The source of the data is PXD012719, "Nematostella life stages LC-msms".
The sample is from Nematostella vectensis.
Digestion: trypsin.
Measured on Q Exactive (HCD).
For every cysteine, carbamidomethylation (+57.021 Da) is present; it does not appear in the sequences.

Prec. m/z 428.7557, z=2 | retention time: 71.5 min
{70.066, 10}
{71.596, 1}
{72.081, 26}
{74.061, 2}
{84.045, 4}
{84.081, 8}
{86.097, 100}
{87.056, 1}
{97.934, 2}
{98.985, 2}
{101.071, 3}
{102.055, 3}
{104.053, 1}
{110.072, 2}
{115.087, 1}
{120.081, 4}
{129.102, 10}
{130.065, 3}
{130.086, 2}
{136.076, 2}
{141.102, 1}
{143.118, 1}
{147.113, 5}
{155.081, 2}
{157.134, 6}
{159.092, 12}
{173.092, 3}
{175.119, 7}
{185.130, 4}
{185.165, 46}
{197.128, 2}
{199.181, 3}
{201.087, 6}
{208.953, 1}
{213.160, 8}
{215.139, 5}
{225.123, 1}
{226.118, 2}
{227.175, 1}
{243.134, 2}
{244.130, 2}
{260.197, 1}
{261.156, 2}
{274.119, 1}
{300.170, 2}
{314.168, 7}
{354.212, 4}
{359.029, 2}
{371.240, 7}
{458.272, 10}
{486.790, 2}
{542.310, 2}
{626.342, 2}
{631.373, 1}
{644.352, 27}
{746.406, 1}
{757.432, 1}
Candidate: VIWSPVR, 95%
Mods: none; Elemental formula: C41H65N11O9; Monoisotopic mass: 855.4967 Da; Backbone bonds with an ion: 5 of 6; Protein match: Glutathione peroxidase (NEMVEDRAFT_v1g81388, A7RH42); Species: Nematostella vectensis; Neutral mass: 855.497 Da
Peak labels: 175.119 (y1), 371.240 (y3), 458.272 (y4), 644.352 (y5), 757.432 (y6), 213.160 (b2), 354.212 (y3-NH3), 626.342 (y5-H2O), 314.168 (y5-NH3^2), 185.165 (a2), 197.128 (internal PV), 274.119 (internal WS), 300.170 (internal IW), 70.066 (immonium P), 72.081 (immonium V), 86.097 (immonium L/I), 159.092 (immonium W)